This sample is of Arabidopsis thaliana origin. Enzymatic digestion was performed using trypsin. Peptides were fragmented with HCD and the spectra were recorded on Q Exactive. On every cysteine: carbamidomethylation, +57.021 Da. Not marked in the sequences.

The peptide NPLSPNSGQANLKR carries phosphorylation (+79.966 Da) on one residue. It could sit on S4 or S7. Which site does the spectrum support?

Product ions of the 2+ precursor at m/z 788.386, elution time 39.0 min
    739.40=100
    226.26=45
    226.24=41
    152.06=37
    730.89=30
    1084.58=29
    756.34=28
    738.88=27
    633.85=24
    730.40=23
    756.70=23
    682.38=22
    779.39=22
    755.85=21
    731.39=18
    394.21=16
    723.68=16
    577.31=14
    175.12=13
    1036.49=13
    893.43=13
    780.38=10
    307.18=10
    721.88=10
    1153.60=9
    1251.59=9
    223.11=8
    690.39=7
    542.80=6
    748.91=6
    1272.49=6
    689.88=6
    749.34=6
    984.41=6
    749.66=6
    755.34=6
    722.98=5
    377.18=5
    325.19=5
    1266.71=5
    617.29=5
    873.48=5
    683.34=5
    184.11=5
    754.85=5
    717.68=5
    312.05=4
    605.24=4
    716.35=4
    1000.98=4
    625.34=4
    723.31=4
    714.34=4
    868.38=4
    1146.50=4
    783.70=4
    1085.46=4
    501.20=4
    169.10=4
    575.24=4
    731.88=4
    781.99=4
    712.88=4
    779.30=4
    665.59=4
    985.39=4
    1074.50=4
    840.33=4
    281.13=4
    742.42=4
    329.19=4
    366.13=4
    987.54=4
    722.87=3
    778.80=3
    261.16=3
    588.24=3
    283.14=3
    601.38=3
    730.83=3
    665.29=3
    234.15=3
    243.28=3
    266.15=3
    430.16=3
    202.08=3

What is seen for y10++ at 542.80, y8 at 873.48 and y10 at 1084.58 fits S4 and does not fit S7. Localized to S4: NPLS[Phospho]PNSGQANLKR.

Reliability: secure, 99%
Interpreted peaks:
| m/z | ion |
|---|---|
| 175.12 | y1 |
| 184.11 | a2 |
| 307.18 | b3-H2O |
| 325.19 | b3 |
| 394.21 | b4-H3PO4 |
| 542.80 | y10++ |
| 577.31 | y11-H3PO4++ |
| 601.38 | y5 |
| 617.29 | y11-H2O++ |
| 633.85 | y12-H3PO4++ |
| 682.38 | y13-H3PO4++ |
| 739.40 | precursor-H3PO4++ |
| 779.39 | precursor-H2O++ |
| 873.48 | y8 |
| 987.54 | y9 |
| 1084.58 | y10 |
| 1153.60 | y11-H3PO4 |
| 1251.59 | y11 |